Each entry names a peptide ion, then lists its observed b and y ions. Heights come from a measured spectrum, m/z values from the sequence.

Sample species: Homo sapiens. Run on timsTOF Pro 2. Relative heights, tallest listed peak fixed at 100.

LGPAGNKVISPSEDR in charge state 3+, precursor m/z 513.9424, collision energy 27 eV
268.166	55	b3
419.188	13	y3
506.221	44	y4
603.273	100	y5
636.831	70	y12++
638.362	77	b7
690.305	78	y6
713.868	43	y14++
737.430	29	b8
803.389	13	y7
902.458	29	y8

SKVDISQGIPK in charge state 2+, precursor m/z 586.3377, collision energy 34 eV
244.166	24	y2
315.203	100	b3
414.271	41	y4
430.230	39	b4
542.330	12	y5
543.314	42	b5
629.362	21	y6
742.446	40	y7
758.404	20	b7
815.426	48	b8
857.473	21	y8
928.510	38	b9
956.541	58	y9
1025.563	9	b10

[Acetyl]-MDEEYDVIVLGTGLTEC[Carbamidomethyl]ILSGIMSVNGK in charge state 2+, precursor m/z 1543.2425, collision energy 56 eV
318.177	73	y3
504.278	69	y5
635.318	100	y6
710.234	59	b5
748.402	36	y7
805.424	52	y8
825.261	86	b6
924.329	45	b7
1005.540	48	y10
1037.413	12	b8
1118.624	12	y11
1136.482	26	b9
1249.566	29	b10
1278.654	12	y12
1407.635	26	b12
1407.697	49	y13
1508.745	38	y14
1577.740	32	b14
1621.829	31	y15